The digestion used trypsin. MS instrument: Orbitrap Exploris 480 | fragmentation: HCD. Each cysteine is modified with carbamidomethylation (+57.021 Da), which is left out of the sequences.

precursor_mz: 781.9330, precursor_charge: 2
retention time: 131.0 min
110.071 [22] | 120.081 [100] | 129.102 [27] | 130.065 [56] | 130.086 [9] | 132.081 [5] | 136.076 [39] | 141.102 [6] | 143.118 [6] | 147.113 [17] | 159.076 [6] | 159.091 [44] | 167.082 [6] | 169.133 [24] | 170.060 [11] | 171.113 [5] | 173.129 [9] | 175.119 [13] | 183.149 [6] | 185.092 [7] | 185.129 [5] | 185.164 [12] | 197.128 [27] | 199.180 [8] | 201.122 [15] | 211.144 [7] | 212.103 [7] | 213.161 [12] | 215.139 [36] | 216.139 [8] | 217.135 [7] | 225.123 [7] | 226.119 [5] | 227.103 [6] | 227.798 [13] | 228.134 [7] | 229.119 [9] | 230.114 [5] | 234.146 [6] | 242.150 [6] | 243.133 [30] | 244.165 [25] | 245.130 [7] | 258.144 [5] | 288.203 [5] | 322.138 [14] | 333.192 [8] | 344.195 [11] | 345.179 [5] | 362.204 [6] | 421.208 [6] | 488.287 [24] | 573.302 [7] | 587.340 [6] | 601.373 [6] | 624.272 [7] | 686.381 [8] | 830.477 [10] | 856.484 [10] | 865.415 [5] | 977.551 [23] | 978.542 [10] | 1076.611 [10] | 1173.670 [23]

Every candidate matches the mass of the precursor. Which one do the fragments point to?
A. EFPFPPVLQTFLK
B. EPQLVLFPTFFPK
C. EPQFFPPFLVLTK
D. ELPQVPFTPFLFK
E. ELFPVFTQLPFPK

ELFPVFTQLPFPK, candidate E. How many b and y ions does each candidate match? 1 for A, 3 for B, 2 for C, 2 for D and 10 for E.

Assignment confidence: 99%
Ion assignments: imm. F = 120.081; y1-H2O = 129.102; y1-NH3 = 130.086; y1 = 147.113; a2 = 215.139; b2-H2O = 225.123; b2 = 243.133; y2 = 244.165; internal FPV = 344.195; a3 = 362.204; y4 = 488.287; internal PVFTQ = 573.302; y10(2+) = 587.340; y5 = 601.373; y7 = 830.477; y8 = 977.551; y9 = 1076.611; y10 = 1173.670